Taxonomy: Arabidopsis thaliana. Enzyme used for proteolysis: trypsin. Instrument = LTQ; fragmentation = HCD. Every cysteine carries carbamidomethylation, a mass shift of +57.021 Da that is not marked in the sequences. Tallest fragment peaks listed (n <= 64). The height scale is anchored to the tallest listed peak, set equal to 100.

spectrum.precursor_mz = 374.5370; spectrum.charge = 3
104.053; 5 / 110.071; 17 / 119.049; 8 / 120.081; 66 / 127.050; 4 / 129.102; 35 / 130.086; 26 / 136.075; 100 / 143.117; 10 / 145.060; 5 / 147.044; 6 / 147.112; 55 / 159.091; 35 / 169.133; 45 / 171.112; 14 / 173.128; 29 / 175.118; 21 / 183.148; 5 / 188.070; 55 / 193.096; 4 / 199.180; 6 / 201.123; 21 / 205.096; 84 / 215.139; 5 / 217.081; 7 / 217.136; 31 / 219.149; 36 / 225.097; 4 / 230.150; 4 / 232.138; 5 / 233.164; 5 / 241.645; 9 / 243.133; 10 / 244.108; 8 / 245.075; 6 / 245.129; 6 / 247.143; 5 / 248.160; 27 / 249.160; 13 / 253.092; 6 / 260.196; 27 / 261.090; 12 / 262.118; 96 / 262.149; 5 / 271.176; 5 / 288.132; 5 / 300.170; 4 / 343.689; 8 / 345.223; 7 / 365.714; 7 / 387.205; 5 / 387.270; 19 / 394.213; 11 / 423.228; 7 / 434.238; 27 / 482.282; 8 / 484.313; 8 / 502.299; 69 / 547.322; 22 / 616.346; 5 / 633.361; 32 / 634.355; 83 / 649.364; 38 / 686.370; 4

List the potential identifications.
YIDHSFVLK
Match confidence: probable

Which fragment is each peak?
110.071 imm(H)
120.081 imm(F)
129.102 y1-H2O
130.086 y1-NH3
136.075 imm(Y)
147.112 y1
249.160 a2
260.196 y2
365.714 y6++
423.228 y7++

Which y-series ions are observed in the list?
y1, y2, y6 and y7.